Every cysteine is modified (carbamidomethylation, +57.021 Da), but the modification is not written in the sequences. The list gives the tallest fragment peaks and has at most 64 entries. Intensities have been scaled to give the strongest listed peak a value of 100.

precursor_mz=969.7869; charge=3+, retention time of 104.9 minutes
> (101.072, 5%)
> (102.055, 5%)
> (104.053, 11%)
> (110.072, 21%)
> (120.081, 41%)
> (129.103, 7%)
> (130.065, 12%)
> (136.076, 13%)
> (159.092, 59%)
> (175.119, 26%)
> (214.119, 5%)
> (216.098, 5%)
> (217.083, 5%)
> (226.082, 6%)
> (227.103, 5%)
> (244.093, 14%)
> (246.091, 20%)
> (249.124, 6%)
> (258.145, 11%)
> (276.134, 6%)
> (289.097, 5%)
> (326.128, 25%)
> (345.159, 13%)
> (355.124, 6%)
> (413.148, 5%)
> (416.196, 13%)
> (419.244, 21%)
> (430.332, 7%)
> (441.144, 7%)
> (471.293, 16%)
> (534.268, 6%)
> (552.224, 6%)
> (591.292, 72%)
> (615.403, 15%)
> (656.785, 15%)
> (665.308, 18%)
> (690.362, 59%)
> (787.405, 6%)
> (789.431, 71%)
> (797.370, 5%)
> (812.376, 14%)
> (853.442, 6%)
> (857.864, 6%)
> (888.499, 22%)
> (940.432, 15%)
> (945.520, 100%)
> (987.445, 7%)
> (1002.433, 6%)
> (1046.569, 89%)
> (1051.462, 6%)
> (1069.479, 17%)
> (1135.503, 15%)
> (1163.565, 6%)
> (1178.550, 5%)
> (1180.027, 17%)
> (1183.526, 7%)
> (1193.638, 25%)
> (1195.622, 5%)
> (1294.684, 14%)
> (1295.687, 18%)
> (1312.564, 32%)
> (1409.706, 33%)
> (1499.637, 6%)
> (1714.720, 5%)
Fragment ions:
m/z 175.119: y1
m/z 419.244: y3
m/z 534.268: y4
m/z 591.292: y5
m/z 690.362: y6
m/z 789.431: y7
m/z 888.499: y8
m/z 945.520: y9
m/z 1046.569: y10
m/z 1193.638: y11
m/z 1294.684: y12
m/z 1409.706: y13
m/z 326.128: b3
m/z 552.224: b5
m/z 665.308: b6
m/z 812.376: b7
m/z 940.432: b8
m/z 1069.479: b9
m/z 1183.526: b10
m/z 1312.564: b11
m/z 656.785: b11^2
m/z 1714.720: b14
m/z 857.864: b14^2
m/z 1051.462: b9-H2O
m/z 216.098: int. EN-CO
m/z 217.083: int. DT
m/z 226.082: int. EN-H2O
m/z 227.103: int. PE
m/z 244.093: int. EN
m/z 249.124: int. TF
m/z 258.145: int. TGV
m/z 276.134: int. FQ
m/z 101.072: imm(Q)
m/z 102.055: imm(E)
m/z 104.053: imm(M)
m/z 110.072: imm(H)
m/z 120.081: imm(F)
m/z 159.092: imm(W)
m/z 1295.687: y12 13C
Peptide: GMHPELFQENEWDTFTGVVVGDMLR, 99%
Mods: none; Molecular formula: C129H191N33O40S2; Monoisotopic mass: 2906.3368 Da; Error: +0.7 ppm; Backbone bonds with an ion: 20 of 24; Protein match: Cytoplasmic dynein 2 heavy chain 1 (DYNC2H1, Q8NCM8); Measured neutral mass: 2906.339 Da; Order not fixed by the main ion series: G1-H3, P4-E5, M23-L24

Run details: The biological material was derived from Homo sapiens. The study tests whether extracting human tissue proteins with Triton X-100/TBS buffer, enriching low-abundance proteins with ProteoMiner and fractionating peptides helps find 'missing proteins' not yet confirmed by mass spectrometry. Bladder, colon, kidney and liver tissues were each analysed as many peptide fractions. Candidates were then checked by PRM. Sample details: material: kidney tissue; method: LC-MS/MS, Q Exactive HF. Protease for the digest: trypsin. Note that fragmentation was by HCD.